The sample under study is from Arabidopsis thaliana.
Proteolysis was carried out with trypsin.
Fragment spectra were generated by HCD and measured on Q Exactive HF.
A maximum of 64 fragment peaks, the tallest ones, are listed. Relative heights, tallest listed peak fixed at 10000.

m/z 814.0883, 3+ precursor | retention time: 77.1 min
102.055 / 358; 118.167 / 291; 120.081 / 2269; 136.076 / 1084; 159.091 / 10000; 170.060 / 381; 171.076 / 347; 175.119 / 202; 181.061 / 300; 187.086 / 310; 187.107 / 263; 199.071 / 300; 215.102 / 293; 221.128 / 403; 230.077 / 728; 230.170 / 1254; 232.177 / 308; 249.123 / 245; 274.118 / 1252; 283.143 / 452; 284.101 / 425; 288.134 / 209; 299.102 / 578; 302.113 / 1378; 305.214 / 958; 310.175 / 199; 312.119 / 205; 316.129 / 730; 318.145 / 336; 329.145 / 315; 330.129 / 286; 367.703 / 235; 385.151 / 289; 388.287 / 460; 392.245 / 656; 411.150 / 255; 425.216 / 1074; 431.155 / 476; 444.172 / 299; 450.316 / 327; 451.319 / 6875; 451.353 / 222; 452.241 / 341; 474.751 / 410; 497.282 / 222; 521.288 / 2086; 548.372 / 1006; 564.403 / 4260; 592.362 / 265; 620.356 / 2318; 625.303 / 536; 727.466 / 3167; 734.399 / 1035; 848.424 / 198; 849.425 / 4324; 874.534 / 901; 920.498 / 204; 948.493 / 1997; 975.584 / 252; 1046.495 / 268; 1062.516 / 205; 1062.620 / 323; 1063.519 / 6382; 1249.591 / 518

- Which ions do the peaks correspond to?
  451.319 y1 +K[TMTpro], 564.403 y2 +L, 727.466 y3 +Y, 874.534 y4 +F, 975.584 y5 +T, 1062.620 y6 +S, 392.245 b1 +[TMTpro]-S, 521.288 b2 +E, 620.356 b3 +V, 734.399 b4 +N, 849.425 b5 +D, 948.493 b6 +V, 1063.519 b7 +D, 1249.591 b8 +W, 1046.495 b7-NH3, 592.362 a3, 920.498 a6, 187.107 internal-DV-CO, 215.102 internal-DV, 221.128 internal-TF-CO, 230.077 internal-ND, 249.123 internal-TF, 274.118 internal-DW-CO, 288.134 internal-WE-CO, 302.113 internal-DW, 316.129 internal-WE, 329.145 internal-VND, 330.129 internal-DVD, 431.155 internal-DWE, 444.172 internal-NDVD, 102.055 Imm-E, 120.081 Imm-F, 136.076 Imm-Y, 159.091 Imm-W, 305.214 cleaved tag

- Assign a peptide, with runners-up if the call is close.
  [TMTpro]-SEVNDVDWESTFYLK[TMTpro]
Confidence: 0.99